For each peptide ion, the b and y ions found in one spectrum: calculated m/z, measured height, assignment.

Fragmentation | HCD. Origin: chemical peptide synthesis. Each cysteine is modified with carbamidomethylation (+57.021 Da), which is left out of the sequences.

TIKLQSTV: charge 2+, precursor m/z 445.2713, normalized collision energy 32
118.086/689 (y1)
215.139/679 (b2)
219.134/410 (y2)
292.692/40 (b5^2)
306.166/30 (y3)
343.234/110 (b3)
434.225/90 (y4)
456.318/250 (b4)
584.377/190 (b5)
671.409/180 (b6)
675.404/999 (y6)
772.456/60 (b7)
788.488/80 (y7)

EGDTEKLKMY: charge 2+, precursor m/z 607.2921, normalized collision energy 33
182.081/999 (y1)
187.071/80 (b2)
302.098/110 (b3)
313.122/569 (y2)
403.146/80 (b4)
441.217/350 (y3)
456.747/190 (y7^2)
514.260/110 (y8^2)
516.755/300 (b9^2)
532.189/100 (b5)
542.771/170 (y9^2)
554.301/130 (y4)
660.284/100 (b6)
682.396/310 (y5)
773.368/360 (b7)
811.438/170 (y6)
901.463/180 (b8)
912.486/140 (y7)
1027.513/60 (y8)
1032.503/150 (b9)
1084.534/60 (y9)

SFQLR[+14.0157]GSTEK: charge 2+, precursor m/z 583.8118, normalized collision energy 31
147.113/749 (y1)
235.108/230 (b2)
276.155/190 (y2)
363.166/160 (b3)
377.203/100 (y3)
402.732/20 (y7^2)
464.235/20 (y4)
466.762/360 (y8^2)
476.250/40 (b4)
510.759/20 (b9^2)
521.257/160 (y5)
540.296/260 (y9^2)
646.367/120 (b5)
691.373/150 (y6)
703.389/70 (b6)
790.421/170 (b7)
804.457/290 (y7)
891.468/380 (b8)
932.516/440 (y8)
1020.511/999 (b9)
1079.584/10 (y9)

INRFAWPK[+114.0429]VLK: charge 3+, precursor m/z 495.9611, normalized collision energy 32
147.113/210 (y1)
228.134/20 (b2)
260.197/150 (y2)
349.732/340 (y5^2)
359.265/60 (y3)
384.235/60 (b3)
394.714/60 (b6^2)
442.771/20 (y6^2)
531.304/70 (b4)
601.403/170 (y4)
602.341/679 (b5)
629.875/40 (y9^2)
686.896/280 (y10^2)
698.456/999 (y5)
788.420/330 (b6)
884.535/30 (y6)

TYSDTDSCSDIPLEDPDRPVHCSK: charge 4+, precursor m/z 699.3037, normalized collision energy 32
147.113/20 (y1)
234.145/30 (y2)
265.118/80 (b2)
266.121/20 (y4^2)
352.150/20 (b3)
394.175/90 (y3)
442.232/20 (y7^2)
467.177/30 (b4)
517.252/200 (y13^3)
531.234/50 (y4)
548.272/240 (y9^2)
568.225/20 (b5)
605.785/70 (y10^2)
670.307/130 (y11^2)
683.252/80 (b6)
726.849/130 (y12^2)
727.356/150 (y6)
770.284/30 (b7)
775.375/999 (y13^2)
831.917/70 (y14^2)
883.457/40 (y7)
889.431/40 (y15^2)
932.947/40 (y16^2)
1012.962/10 (y17^2)
1095.536/130 (y9)
1132.374/110 (b10)
1210.563/30 (y10)
1339.606/20 (y11)

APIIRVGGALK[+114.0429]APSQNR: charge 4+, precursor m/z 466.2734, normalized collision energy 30
169.097/90 (b2)
175.119/30 (y1)
282.181/20 (b3)
289.162/30 (y2)
301.156/300 (y5^2)
336.675/40 (y6^2)
382.742/40 (b8^2)
397.584/60 (b11^3)
417.220/70 (y3)
418.261/10 (b9^2)
457.744/30 (y7^2)
474.803/10 (b10^2)
504.252/170 (y4)
527.638/40 (y14^3)
565.332/20 (y15^3)
595.872/50 (b11^2)
601.305/999 (y5)
672.342/280 (y6)
764.478/90 (b8)
790.953/20 (y14^2)
835.515/30 (b9)
847.495/20 (y15^2)
914.480/30 (y7)
948.599/20 (b10)

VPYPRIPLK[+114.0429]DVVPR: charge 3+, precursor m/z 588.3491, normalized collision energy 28
175.119/20 (y1)
197.128/70 (b2)
272.172/40 (y2)
360.192/30 (b3)
371.240/20 (y3)
414.240/30 (y6^2)
470.309/60 (y4)
519.309/30 (y8^2)
585.336/80 (y5)
589.856/20 (b9^2)
647.369/10 (b10^2)
653.901/20 (y10^2)
696.904/10 (b11^2)
702.428/999 (y11^2)
726.430/10 (b6)
783.959/430 (y12^2)
827.473/20 (y6)
832.486/400 (y13^2)

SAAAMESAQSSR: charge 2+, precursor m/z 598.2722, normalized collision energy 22
159.076/260 (b2)
175.119/120 (y1)
230.114/450 (b3)
301.151/629 (b4)
349.183/200 (y3)
432.191/290 (b5)
477.242/190 (y4)
483.719/130 (y9^2)
519.238/430 (y10^2)
548.279/310 (y5)
561.234/210 (b6)
635.311/779 (y6)
764.353/999 (y7)
895.394/749 (y8)
966.431/390 (y9)
1037.468/220 (y10)

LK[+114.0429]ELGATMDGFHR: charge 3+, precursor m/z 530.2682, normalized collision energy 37
156.593/50 (y2^2)
175.119/400 (y1)
258.638/90 (y4^2)
312.178/220 (y2)
316.151/70 (y5^2)
356.229/90 (b2)
381.671/60 (y6^2)
459.246/90 (y3)
485.272/180 (b3)
516.268/929 (y4)
598.356/70 (b4)
631.295/999 (y5)
655.377/130 (b5)
726.414/170 (b6)
738.357/30 (y12^2)
762.335/470 (y6)
827.462/90 (b7)
863.383/220 (y7)
934.420/50 (y8)
991.441/190 (y9)
1104.526/60 (y10)

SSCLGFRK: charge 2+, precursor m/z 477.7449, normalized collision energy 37
147.113/759 (y1)
175.071/170 (b2)
303.214/100 (y2)
335.102/110 (b3)
390.713/160 (y6^2)
434.229/100 (y7^2)
507.304/999 (y4)
620.388/549 (y5)
780.419/440 (y6)

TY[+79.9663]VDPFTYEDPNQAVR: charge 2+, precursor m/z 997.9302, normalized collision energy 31
175.119/80 (y1)
274.187/30 (y2)
345.085/899 (b2)
345.224/70 (y3)
444.153/230 (b3)
473.283/20 (y4)
559.180/450 (b4)
587.326/10 (y5)
656.233/30 (b5)
684.379/999 (y6)
718.844/120 (y12^2)
776.357/20 (y13^2)
799.406/200 (y7)
803.301/60 (b6)
904.349/50 (b7)
928.448/210 (y8)
1067.412/30 (b8)
1091.512/390 (y9)
1192.559/360 (y10)
1339.628/90 (y11)
1436.680/599 (y12)
1551.707/110 (y13)
1650.776/50 (y14)